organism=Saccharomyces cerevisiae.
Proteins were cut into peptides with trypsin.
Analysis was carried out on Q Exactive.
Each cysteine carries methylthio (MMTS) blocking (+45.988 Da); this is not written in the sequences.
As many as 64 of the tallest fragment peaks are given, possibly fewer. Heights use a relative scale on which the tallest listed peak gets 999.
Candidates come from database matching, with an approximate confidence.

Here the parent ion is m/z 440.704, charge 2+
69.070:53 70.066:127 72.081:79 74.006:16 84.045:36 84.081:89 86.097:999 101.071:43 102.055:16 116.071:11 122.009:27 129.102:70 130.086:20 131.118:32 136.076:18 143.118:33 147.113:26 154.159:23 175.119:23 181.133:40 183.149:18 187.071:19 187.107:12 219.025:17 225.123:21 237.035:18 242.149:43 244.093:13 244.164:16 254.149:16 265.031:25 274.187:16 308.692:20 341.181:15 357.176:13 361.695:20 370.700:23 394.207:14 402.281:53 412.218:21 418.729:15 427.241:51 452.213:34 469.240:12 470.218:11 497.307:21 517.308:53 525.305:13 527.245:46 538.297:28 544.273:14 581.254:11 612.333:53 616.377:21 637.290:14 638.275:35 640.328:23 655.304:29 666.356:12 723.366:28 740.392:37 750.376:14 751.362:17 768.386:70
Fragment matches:
* 147.113 = y_1
* 402.281 = y_3
* 517.308 = y_4
* 616.377 = y_5
* 308.692 = y_5²⁺
* 265.031 = b_2
* 129.102 = y_1-H2O
* 130.086 = y_1-NH3
* 122.009 = a_1
* 237.035 = a_2
* 72.081 = immonium V
* 84.081 = immonium K-NH3
Proposed sequence: CDVDVRK (fairly confident)
PTMs: only the fixed ones
Elemental formula: C34H61N11O12S2
Calculated monoisotopic mass: 879.3943 Da
Share of listed intensity explained: 17%
Backbone bonds with an ion: 4 of 6
Protein's organism: Saccharomyces cerevisiae
Measured neutral mass: 879.393 Da
Residues whose order the peaks leave open: C1-D2, V5-R6